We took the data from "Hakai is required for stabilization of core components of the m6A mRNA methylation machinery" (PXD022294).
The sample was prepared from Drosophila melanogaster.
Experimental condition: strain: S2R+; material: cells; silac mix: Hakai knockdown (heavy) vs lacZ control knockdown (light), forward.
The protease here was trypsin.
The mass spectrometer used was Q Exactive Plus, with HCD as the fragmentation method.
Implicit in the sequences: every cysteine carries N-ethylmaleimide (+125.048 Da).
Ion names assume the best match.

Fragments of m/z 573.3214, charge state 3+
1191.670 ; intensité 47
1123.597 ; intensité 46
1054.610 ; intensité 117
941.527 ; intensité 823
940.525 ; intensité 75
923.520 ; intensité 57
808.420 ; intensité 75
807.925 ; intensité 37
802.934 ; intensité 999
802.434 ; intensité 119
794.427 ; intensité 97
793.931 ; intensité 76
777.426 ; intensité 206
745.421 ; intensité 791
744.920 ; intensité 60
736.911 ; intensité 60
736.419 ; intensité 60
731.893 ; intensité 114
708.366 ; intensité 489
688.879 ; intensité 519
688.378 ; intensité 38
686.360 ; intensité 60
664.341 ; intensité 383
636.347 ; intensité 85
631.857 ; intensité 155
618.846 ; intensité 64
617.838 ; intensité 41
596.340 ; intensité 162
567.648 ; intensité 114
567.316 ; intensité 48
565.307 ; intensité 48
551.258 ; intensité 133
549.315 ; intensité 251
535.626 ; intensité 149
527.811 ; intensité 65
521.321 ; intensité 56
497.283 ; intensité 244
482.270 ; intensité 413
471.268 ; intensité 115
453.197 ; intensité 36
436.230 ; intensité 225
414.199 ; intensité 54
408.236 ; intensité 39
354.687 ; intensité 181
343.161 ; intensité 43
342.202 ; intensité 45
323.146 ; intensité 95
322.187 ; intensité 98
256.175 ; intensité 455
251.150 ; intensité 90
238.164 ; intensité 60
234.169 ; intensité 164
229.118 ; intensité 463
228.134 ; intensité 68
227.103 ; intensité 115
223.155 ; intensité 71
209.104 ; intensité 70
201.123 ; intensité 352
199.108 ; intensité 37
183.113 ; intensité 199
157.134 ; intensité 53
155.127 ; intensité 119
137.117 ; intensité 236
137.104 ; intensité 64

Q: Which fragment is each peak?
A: 802.934 (y14++), 941.527 (y8), 745.421 (y13++), 688.879 (y12++), 708.366 (y6), 229.118 (b2), 256.175 (y2), 482.270 (y4), 664.341 (b6), 201.123 (a2), 497.283 (b9-NH3++), 137.117 (y1-H2O), 436.230 (internal LNAH), 777.426 (b7), 354.687 (y6++), 234.169 (internal PK(+8)), 596.340 (y10++), 631.857 (y11++), 535.626 (y14+++), 155.127 (y1), 1054.610 (y9), 227.103 (internal PE), 471.268 (y8++), 567.648 (precursor-NH3+++), 731.893 (b13++), 322.187 (internal AHI), 794.427 (y14-NH3++), 323.146 (internal NAH), 251.150 (internal HI), 636.347 (a6), 793.931 (y14-H2O++), 223.155 (internal HI-CO), 209.104 (internal AH), 228.134 (internal LN), 527.811 (y9++), 618.846 (b11++), 238.164 (y2-H2O), 736.419 (y13-H2O++), 686.360 (internal PK(+8)PEPE), 736.911 (y13-NH3++), 923.520 (y8-H2O), 414.199 (internal DLNA), 567.316 (precursor-H2O+++), 1191.670 (y10), 342.202 (b3), 343.161 (internal DLN), 199.108 (internal PE-CO), 453.197 (internal PEPE)

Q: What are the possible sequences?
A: LDLNAHIPK(+8)PEPETK(+8) [0.99]